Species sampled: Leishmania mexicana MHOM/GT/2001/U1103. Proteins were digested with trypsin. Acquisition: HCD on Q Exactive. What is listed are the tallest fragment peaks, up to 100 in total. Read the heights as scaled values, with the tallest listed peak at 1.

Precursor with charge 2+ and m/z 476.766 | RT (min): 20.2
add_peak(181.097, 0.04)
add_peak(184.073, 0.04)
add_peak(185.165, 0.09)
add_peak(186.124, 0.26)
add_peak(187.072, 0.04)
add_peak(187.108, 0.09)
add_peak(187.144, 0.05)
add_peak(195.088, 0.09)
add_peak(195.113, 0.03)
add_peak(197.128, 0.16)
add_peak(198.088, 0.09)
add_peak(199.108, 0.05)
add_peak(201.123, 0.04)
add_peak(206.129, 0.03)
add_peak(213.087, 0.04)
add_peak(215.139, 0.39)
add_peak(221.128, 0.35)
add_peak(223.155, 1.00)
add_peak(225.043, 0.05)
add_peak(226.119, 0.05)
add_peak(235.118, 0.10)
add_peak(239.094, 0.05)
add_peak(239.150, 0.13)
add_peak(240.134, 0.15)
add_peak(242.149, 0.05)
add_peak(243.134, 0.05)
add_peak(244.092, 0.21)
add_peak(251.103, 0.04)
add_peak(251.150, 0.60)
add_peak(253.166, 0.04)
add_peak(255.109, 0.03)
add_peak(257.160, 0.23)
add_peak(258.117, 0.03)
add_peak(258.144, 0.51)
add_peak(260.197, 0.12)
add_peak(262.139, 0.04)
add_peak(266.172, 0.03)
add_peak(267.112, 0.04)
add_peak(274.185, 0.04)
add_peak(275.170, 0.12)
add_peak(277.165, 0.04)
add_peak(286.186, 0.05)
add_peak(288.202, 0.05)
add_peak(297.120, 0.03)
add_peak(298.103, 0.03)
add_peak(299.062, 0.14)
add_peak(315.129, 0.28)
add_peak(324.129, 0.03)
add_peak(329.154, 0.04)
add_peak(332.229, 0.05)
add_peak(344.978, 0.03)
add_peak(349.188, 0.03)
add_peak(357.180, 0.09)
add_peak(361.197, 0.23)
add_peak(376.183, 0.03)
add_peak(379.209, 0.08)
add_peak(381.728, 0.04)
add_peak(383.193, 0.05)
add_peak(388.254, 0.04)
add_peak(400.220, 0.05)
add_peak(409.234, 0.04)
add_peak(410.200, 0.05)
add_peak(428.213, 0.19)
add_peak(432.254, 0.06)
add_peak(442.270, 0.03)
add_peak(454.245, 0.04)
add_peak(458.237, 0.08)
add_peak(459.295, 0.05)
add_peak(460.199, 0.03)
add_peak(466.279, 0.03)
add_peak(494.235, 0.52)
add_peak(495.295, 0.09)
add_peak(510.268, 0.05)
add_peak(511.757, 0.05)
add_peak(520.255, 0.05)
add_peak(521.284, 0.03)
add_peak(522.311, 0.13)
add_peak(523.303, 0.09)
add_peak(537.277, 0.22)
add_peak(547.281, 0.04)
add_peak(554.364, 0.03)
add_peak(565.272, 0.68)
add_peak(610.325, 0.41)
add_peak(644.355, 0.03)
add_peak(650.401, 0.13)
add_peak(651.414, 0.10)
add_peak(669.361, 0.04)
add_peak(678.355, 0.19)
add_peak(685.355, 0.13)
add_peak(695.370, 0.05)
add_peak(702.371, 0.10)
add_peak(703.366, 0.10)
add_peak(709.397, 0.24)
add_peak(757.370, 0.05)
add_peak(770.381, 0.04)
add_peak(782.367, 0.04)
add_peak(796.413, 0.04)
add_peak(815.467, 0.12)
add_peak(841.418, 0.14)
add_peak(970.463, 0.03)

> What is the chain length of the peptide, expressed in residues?
8 amino acid residues.

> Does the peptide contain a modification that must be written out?
No reportable modification.

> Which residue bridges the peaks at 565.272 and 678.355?
The two peaks differ by 113.083; this matches leucine or isoleucine (L/I), residue mass 113.084.

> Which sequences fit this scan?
{"HIQDAIQK": "99%"}

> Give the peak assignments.
223.155 (a2), 565.272 (b5), 251.150 (b2), 494.235 (b4), 258.144 (y2-NH3), 315.129 (internal QDA), 257.160 (y2-H2O), 361.197 (b3-H2O), 537.277 (a5), 678.355 (b6), 428.213 (internal IQDA), 685.355 (y6-NH3), 275.170 (y2), 815.467 (y7), 702.371 (y6), 379.209 (b3), 459.295 (y4), 388.254 (y3), 442.270 (y4-NH3)

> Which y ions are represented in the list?
y2, y3, y4, y6 and y7.

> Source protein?
Paraflagellar rod protein 1D (LMXM_08_29_1750, E9ALP8), residues 282 to 289; it is shared, with other genes numbering 1.

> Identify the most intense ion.
The identity of the m/z 223.155 peak is a2: the first 2 residues (HI), charge 1+, minus CO.

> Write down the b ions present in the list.
b2, b3, b4, b5 and b6.